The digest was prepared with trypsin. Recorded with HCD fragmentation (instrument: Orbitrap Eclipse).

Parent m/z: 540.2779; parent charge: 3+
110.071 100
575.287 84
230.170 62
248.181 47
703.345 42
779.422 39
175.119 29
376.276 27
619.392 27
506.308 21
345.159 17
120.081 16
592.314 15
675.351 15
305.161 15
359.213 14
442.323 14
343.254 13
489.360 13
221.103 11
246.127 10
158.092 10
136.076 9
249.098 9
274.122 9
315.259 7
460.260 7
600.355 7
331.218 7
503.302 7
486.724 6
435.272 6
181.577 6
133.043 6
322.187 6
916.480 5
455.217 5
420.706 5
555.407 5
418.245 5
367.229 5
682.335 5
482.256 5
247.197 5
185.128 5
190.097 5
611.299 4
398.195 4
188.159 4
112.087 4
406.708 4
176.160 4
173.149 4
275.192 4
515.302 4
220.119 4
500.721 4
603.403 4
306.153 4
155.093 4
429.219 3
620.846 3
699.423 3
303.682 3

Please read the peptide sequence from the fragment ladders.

The uncharged mass of the precursor at m/z 540.2779 (3+) is 1617.812 Da.

y series | from C-terminus | start H2O + H+ (19.018):
y1 175.119: +156.101 = R
y2 322.187: +147.068 = F
y3 435.272: +113.085 = L/I
y4 506.308: +71.036 = A
y5 619.392: +113.084 = L/I
y6 779.422: +160.030 = C(+57.02)
y7 916.480: +137.058 = H
Going from the last y ion to the whole peptide (MH+): 702.34 = an unassigned stretch

b series (read from the N-terminus; start 1.007, a proton):
b1 359.213: +358.206 = E with the terminal +229.16
b2 460.260: +101.047 = T
b3 575.287: +115.027 = D
b4 703.345: +128.058 = Q

The peptide comes out as [TMT6plex]-ETDQHC[Carbamidomethyl]LALFR, calculated mass 1617.814 Da. Telling L from I takes more than these masses.

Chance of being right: 0.99
Ion assignments: 110.071 is immonium H, 112.087 is immonium R-NH3, 120.081 is immonium F, 133.043 is immonium C(cam), 158.092 is y1-NH3, 175.119 is y1, 185.128 is int. LA, 230.170 is tag ion, 246.127 is int. C[Carbamidomethyl]L-CO, 274.122 is int. C[Carbamidomethyl]L, 305.161 is y2-NH3, 322.187 is y2, 331.218 is a1, 345.159 is int. C[Carbamidomethyl]LA, 359.213 is b1, 418.245 is y3-NH3, 420.706 is b5++, 435.272 is y3, 460.260 is b2, 500.721 is b6++, 506.308 is y4, 575.287 is b3, 619.392 is y5, 675.351 is a4, 703.345 is b4, 779.422 is y6, 916.480 is y7